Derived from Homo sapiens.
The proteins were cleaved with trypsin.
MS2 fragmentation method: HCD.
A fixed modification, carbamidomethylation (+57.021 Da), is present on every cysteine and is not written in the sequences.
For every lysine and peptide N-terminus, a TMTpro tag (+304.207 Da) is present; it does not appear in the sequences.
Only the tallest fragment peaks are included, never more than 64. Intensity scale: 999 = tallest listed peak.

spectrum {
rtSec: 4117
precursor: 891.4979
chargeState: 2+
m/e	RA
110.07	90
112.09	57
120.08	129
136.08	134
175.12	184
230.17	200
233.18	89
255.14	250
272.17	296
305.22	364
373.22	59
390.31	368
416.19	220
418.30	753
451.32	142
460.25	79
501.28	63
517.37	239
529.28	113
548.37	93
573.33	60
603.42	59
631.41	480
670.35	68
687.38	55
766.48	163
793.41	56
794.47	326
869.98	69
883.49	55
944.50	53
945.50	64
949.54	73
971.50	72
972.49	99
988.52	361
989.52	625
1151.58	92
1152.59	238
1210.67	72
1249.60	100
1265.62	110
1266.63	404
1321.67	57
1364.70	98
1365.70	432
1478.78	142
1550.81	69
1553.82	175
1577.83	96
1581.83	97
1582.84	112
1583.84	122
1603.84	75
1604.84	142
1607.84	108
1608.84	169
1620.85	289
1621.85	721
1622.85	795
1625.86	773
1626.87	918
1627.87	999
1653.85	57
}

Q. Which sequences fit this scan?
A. LVNYPGFNISTPR
Confidence in the match: 99%
Alternative assignments: none close

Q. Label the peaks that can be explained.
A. 112.09 [Imm-R-NH3]; 120.08 [Imm-F]; 136.08 [Imm-Y]; 175.12 [y_1]; 255.14 [y_2-NH3]; 272.17 [y_2]; 305.22 [whole tag]; 373.22 [y_3]; 390.31 [a_1]; 416.19 [internal PGFN]; 418.30 [b_1]; 460.25 [y_4]; 517.37 [b_2]; 529.28 [internal PGFNI]; 573.33 [y_5]; 603.42 [a_3]; 631.41 [b_3]; 670.35 [y_6-NH3]; 687.38 [y_6]; 766.48 [a_4]; 794.47 [b_4]; 971.50 [y_9-NH3]; 988.52 [y_9]; 1151.58 [y_10]; 1265.62 [y_11]; 1364.70 [y_12]

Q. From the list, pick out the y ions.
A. y1, y2, y3, y4, y5, y6, y9, y10, y11 and y12.

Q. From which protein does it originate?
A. Zinc finger CCHC domain-containing protein 8 (ZCCHC8, Q6NZY4), residues 364 to 376.

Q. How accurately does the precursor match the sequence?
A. We calculate m/z 891.4971, so the error is +0.9 ppm.